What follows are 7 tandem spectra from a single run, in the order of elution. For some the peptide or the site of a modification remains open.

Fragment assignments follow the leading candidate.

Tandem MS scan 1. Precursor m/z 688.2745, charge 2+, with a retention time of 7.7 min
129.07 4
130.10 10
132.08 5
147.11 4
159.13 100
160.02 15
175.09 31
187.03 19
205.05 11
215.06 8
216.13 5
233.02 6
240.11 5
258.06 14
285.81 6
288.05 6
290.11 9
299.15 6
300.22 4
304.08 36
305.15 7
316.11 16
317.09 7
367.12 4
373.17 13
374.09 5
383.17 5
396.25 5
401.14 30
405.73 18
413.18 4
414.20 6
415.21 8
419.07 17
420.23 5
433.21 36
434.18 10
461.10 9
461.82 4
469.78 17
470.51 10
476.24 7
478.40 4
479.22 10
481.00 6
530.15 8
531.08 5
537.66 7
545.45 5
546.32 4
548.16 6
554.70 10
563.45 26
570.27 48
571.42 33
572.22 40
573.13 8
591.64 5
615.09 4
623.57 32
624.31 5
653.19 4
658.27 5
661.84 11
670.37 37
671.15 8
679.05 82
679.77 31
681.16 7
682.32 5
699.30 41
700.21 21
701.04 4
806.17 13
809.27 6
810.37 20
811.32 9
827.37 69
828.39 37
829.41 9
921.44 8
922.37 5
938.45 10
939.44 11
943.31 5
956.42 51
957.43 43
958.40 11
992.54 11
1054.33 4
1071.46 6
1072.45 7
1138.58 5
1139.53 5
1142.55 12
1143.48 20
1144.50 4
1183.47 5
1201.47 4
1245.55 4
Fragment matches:
y1 +R 175.09
y2 +E 304.08
y3 +E 433.21
y4 +H 570.27
y5 +E 699.30
y6 +Q 827.37
y6++ 414.20
y7 +E 956.42
y8 +W 1142.55
y8++ 572.22
y9 +C 1245.55
y9++ 623.57
b2 +EC 233.02
b3 +W 419.07
b4 +E 548.16
b8 1071.46
y3-H2O 415.21
y6-H2O 809.27
y6-NH3 810.37
y7-H2O 938.45
y7-NH3 939.44
y7-H2O++ 469.78
b2-H2O 215.06
b3-H2O 401.14
b4-H2O 530.15
b5-H2O 658.27
b8-NH3 1054.33
b9-NH3 1183.47
a2 205.05
prec-H2O++ 679.05
imm W 159.13
b3 13C 420.23
y3 13C 434.18
y5 13C 700.21
y6-NH3 13C 811.32
y6 13C 828.39
ID: ECWEQEHEER via the M+1 peak
Certainty: good, 90%
Other possibilities: none in contention
Source protein: Troponin I, slow skeletal muscle (TNNI1, P19237); Taxon: Homo sapiens

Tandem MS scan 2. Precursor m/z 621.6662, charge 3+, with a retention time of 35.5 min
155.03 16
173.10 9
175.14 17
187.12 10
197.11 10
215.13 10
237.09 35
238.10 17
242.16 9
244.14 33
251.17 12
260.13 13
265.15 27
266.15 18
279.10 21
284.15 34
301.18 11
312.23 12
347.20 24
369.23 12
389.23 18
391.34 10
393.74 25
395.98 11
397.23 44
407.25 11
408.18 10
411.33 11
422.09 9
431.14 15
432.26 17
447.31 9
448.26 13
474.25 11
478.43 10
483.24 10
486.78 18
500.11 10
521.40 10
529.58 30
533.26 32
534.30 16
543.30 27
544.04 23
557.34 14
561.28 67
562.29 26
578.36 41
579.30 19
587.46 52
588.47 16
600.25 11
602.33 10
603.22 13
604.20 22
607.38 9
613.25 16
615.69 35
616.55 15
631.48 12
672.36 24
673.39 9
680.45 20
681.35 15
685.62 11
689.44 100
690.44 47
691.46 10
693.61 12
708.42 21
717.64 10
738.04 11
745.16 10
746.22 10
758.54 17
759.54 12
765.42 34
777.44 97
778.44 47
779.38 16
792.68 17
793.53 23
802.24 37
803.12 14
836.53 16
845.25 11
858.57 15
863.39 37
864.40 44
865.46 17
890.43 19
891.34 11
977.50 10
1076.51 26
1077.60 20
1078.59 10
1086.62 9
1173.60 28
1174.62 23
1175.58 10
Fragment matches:
y2 +LK 260.13
y3 +S 347.20
y5 +CE 579.30
y6 +T 680.45
y7 +P 777.44
y8 +L 890.43
y10 +GE 1076.51
y11 +P 1173.60
y11++ 587.46
b4 448.26
b5 +L 561.28
b6 +K 689.44
b7++ +P 393.74
b9++ +GE 486.78
b14++ 758.54
b15++ +S 802.24
b16++ +L 858.57
y2-H2O 242.16
b6-NH3 672.36
b10++ or b5-H2O 543.30
prec-H2O+++ 615.69
b6-NH3 13C 673.39
b6 13C 690.44
y7 13C 778.44
y8 13C 891.34
y10 13C 1077.60
y11 13C 1174.62
ID: RYAGLKPGELPTCESLK via the M+1 peak
Certainty: good, 90%
Other possibilities: none in contention
Source protein: Phosphoglycerate mutase 2 (PGAM2, P15259); Taxon: Homo sapiens

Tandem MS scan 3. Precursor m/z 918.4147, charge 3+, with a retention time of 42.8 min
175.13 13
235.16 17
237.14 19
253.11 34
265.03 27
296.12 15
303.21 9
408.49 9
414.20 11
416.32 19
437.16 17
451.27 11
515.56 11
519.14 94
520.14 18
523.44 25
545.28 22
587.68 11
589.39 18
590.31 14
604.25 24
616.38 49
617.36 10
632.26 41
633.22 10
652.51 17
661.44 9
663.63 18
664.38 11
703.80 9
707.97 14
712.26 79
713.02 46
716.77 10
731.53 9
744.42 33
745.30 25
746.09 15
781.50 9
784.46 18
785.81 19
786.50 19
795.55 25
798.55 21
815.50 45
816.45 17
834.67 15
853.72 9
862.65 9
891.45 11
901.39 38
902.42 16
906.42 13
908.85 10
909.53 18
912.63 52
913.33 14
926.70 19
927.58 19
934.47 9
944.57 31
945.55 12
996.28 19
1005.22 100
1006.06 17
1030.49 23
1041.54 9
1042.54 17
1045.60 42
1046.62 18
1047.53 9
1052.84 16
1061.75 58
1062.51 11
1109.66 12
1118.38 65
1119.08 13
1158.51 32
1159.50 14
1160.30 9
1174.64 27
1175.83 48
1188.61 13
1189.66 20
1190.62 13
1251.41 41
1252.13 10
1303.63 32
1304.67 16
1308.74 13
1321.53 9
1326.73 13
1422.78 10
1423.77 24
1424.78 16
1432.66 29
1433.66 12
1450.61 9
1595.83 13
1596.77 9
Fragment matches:
y1 +R 175.13
y2 +Q 303.21
y3 +L 416.32
y4 +E 545.28
y5 +A 616.38
y6 +K 744.42
y7 +A 815.50
y7++ 408.49
y8 +E 944.57
y9 +T 1045.60
y9++ 523.44
y10 +E 1174.64
y11 +E 1303.63
y11++ 652.51
y12 +E 1432.66
y13 +Y 1595.83
y13++ 798.55
y14++ +Q 862.65
y16++ +RE 1005.22
y17++ +L 1061.75
y18++ +L 1118.38
y19++ +D 1175.83
y20++ +C[+47.9847] 1251.41
y21++ +D 1308.74
b2 +HD 253.11
b4 +C[+47.9847]D 519.14
b5 +L 632.26
b7 +LR 901.39
b7++ 451.27
b8 +E 1030.49
b9 +Q 1158.51
b10 +Y 1321.53
b10++ 661.44
b11 +E 1450.61
b12-H2O++ 781.50
a5 or b14+++ 604.25
y12++ or b11-H2O++ 716.77
prec-H2O+++ 912.63
b4 13C 520.14
y5 13C 617.36
b5 13C 633.22
y7 13C 816.45
b7 13C 902.42
y8 13C 945.55
y9 13C 1046.62
b9 13C 1159.50
y11 13C 1304.67
y12 13C 1433.66
y13 13C 1596.77
ID: HDC[+47.9847]DLLREQYEEETEAKAELQR
Certainty: tentative, 40%
Other possibilities: none in contention

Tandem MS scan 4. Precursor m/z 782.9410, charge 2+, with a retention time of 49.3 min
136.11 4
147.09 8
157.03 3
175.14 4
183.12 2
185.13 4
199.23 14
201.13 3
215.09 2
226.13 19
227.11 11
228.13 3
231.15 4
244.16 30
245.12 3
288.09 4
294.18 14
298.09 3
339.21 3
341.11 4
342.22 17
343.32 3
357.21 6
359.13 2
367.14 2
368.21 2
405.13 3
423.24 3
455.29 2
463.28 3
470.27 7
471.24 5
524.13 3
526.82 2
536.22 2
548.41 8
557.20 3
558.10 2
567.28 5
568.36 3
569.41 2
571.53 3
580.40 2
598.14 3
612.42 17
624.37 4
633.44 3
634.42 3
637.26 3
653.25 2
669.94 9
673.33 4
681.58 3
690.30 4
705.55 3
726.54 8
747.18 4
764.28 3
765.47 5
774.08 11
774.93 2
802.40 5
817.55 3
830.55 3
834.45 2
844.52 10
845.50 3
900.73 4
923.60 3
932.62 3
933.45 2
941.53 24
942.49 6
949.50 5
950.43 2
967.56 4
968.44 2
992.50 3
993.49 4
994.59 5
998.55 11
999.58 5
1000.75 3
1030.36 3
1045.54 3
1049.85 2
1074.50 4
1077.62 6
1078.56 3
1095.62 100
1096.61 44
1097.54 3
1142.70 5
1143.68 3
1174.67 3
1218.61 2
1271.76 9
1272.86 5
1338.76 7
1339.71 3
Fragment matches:
y1 +K 147.09
y2 +F 294.18
y3 +E 423.24
y5 +PI 633.44
y8 +PGG 844.52
y9 +P 941.53
y10 +G 998.55
y11 +P 1095.62
y12++ +K 612.42
y13 +D 1338.76
y13++ 669.94
y14++ +L 726.54
b3 +ILD 342.22
b4 +K 470.27
b5 +P 567.28
b6 +G 624.37
b10 932.62
b12 +PI 1142.70
b13 +E 1271.76
y6-NH3 673.33
y9-H2O 923.60
y11-H2O 1077.62
a2 199.23
prec-H2O++ 774.08
y8 13C 845.50
b10 13C 933.45
y9 13C 942.49
y10 13C 999.58
y11 13C 1096.61
b12 13C 1143.68
b13 13C 1272.86
y13 13C 1339.71
ID: ILDKPGPPGGPIEFK
Certainty: firm, 99%
Other possibilities: none in contention
Monoisotopic mass: 1563.8661 Da; Intensity explained: 58%; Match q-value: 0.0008; Source protein: Titin (TTN, Q8WZ42); Taxon: Homo sapiens

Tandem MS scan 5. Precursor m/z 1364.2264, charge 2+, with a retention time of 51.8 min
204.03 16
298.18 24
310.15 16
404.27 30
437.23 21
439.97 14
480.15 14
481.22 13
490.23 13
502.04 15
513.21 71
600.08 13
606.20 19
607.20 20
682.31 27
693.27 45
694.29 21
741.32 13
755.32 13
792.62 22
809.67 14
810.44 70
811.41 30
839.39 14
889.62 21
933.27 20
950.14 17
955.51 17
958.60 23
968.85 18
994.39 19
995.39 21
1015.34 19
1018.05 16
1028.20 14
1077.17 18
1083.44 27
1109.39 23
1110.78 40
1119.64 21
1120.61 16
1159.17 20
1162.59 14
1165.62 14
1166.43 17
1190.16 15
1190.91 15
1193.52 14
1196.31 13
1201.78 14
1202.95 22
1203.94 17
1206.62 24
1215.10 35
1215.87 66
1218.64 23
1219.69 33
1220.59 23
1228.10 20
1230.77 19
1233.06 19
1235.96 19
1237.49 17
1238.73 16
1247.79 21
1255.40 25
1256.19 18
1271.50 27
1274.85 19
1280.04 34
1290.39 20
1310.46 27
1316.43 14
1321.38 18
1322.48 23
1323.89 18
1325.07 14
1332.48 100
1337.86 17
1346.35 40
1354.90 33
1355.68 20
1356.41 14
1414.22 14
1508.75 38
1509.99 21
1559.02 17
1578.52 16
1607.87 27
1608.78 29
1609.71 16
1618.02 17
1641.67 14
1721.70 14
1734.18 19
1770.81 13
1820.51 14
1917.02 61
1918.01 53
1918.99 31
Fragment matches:
y4 404.27
y6 +SD 606.20
y7 +S 693.27
y10 +TTV 994.39
y11 +D 1109.39
y12 +Q 1237.49
y15 +TGL 1508.75
y16 +V 1607.87
y19 +PVI 1917.02
y24++ 1215.10
y25++ +E 1280.04
b3 +APE 298.18
b7 682.31
b8 +K 810.44
b11 +PVI 1119.64
b12 +V 1218.64
b16 1618.02
b5-H2O 490.23
b12-NH3 1201.78
prec-H2O++ 1354.90
y7 13C 694.29
b8 13C 811.41
b11 13C 1120.61
y16 13C 1608.78
y19 13C 1918.01
ID: APEPISSKPVIVTGLQDTTVSSDSVAK via the M+1 peak
Certainty: good, 95%
Other possibilities: none in contention
Monoisotopic mass: 2725.4386 Da; Intensity explained: 32%; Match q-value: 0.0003; Source protein: Titin (TTN, Q8WZ42); Taxon: Homo sapiens

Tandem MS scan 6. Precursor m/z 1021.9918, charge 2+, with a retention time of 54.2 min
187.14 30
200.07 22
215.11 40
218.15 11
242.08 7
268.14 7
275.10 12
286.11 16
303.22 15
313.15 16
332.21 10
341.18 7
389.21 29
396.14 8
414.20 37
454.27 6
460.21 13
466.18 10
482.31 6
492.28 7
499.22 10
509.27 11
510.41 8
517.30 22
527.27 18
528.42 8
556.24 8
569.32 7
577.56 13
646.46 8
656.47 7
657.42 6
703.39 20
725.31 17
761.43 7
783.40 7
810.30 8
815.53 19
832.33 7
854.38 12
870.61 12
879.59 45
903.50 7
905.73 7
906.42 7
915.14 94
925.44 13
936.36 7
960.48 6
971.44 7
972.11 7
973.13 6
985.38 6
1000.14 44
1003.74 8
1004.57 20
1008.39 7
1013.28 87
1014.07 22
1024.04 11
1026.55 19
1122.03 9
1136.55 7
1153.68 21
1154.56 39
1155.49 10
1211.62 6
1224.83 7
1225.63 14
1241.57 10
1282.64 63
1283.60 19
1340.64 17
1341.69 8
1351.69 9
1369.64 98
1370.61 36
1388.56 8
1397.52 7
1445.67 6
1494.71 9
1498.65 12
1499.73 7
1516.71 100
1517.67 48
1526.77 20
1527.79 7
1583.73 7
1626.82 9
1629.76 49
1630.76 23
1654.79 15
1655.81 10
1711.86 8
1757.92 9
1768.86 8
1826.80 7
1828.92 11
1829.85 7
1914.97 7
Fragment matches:
y2 +AK 218.15
y3 +G 275.10
y4 +G 332.21
y5 +G 389.21
y6 +A 460.21
y7 +G 517.30
y9 +GE 703.39
y10 +E(na) 854.38
y11 +A 925.44
y12 +T 1026.55
y13 +Q 1154.56
y14 +A 1225.63
y15 +G 1282.64
y16 +S 1369.64
y17 +F 1516.71
y18 +L 1629.76
y18++ 815.53
y19 +Q 1757.92
y19++ 879.59
y20 +A 1828.92
y20++ 915.14
y21++ +L 971.44
b2 +TL 215.11
b3 +A 286.11
b4 +Q 414.20
b5 +L 527.27
b7 +FS 761.43
b13 1340.64
b15 +GE 1526.77
b16 +G 1583.73
b17 +A 1654.79
b18 +G 1711.86
b19 +G 1768.86
y11-H2O++ 454.27
y12-H2O 1008.39
y13-H2O 1136.55
y16-H2O 1351.69
y17-H2O 1498.65
y19-H2O++ 870.61
b3-H2O 268.14
b4-H2O 396.14
b5-H2O 509.27
b6-H2O 656.47
a2 187.14
a17 1626.82
y7-H2O or a5 499.22
prec-H2O++ 1013.28
b5 13C 528.42
y13 13C 1155.49
y15 13C 1283.60
b13 13C 1341.69
y16 13C 1370.61
y17 13C 1517.67
b15 13C 1527.79
y18 13C 1630.76
b17 13C 1655.81
y20 13C 1829.85
ID: TLAQLFSGAQTAEGEGAGGGAK and a sodium ion in place of a proton (+21.982 Da), position not fixed by the fragments
Certainty: good, 90%
Other possibilities: none in contention
Source protein: Myosin-2 (MYH2, Q9UKX2); Taxon: Homo sapiens

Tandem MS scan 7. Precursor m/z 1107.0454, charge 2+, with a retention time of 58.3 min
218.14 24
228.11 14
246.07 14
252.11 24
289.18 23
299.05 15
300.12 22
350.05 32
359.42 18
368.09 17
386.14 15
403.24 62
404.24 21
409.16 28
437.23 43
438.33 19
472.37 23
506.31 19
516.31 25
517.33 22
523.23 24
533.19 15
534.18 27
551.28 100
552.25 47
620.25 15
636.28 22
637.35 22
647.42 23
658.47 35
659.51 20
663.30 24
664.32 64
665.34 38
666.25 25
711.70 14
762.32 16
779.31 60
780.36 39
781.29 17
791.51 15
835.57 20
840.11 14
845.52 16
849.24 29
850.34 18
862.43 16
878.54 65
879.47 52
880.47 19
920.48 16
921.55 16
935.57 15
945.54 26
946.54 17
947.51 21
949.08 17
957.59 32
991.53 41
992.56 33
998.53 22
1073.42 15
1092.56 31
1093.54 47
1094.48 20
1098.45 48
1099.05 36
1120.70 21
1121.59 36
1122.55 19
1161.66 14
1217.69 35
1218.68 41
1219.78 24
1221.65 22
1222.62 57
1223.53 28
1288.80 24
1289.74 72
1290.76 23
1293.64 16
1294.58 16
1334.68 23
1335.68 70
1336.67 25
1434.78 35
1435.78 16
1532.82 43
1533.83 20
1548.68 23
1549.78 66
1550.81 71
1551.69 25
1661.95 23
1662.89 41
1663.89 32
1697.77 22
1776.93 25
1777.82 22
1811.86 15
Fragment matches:
y2 +VK 246.07
y3 +I 359.42
y4 +L 472.37
y6 +GE 658.47
y9 +TSV 945.54
y10 +Q 1073.42
y12 +GS 1217.69
y13 +A 1288.80
b3 +YTC 368.09
y2-H2O 228.11
b3-H2O 350.05
b5-H2O 534.18
b6-H2O 663.30
prec-NH3++ 1098.45
y9 13C 946.54
ID: YTCLAENEAGSQTSVGELIVK via the M+1 peak
Certainty: fair, 70%
Other possibilities: YTCLAENEAGSQ[+0.9840]TSVGELIVK - speculative, 15%; YTCLAEN[+0.9840]EAGSQTSVGELIVK - speculative, 5%
Source protein: Titin (TTN, Q8WZ42); Taxon: Homo sapiens

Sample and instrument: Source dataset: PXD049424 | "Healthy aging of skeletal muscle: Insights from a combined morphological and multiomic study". Derived from Homo sapiens. Label-free proteomic profiling of healthy human skeletal muscle biopsies from two groups, to describe molecular differences in muscle under physiological conditions. The proteomes of the two groups were compared as part of a combined morphological, transcriptomic and proteomic study. Experimental condition: material: skeletal muscle biopsy; clinical group: healthy (no neuromuscular disorder); extract: whole tissue protein lysate, tryptic digest. For digestion, trypsin was used. Tandem mass spectra were obtained on Orbitrap Fusion Lumos by means of HCD fragmentation. Fragment m/z values are accurate only to about 0.5.